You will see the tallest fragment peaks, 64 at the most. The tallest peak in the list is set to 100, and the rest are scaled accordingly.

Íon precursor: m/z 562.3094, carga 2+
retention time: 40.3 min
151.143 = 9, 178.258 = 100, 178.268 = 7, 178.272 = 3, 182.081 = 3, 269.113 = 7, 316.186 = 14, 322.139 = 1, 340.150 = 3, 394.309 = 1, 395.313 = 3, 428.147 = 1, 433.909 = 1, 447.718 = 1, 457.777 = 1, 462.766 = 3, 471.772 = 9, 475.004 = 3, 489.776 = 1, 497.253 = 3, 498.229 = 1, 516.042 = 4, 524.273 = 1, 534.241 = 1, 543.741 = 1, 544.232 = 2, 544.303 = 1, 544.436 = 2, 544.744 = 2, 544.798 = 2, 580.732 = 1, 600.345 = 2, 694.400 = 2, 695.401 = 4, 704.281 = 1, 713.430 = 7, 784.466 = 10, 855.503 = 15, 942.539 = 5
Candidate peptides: {"TRTQILAASY": "high"}
PTMs: none
Chemical formula: C49H82N14O16
Error: +0.8 ppm
Matched intensity: 28%
Bonds covered: 5 of 9
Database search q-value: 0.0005
From protein: Spectrin beta chain, non-erythrocytic 1 (SPTBN1, Q01082)
Protein positions: 1796-1805
Observed mass: 1122.604 Da
Ion assignments:
182.081 y1
269.113 y2
340.150 y3
524.273 y5
600.345 b5
713.430 b6
784.466 b7
855.503 b8
942.539 b9
471.772 b9++
322.139 y3-H2O
462.766 b9-H2O++

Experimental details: Organism: Homo sapiens. Sample details: material: brain tumor tissue; clinical group: medulloblastoma; extract: HLA class I immunoprecipitation (W6/32). No protease digestion was performed before the peptides were measured. Which instrument and fragmentation? Orbitrap Fusion Lumos and CID.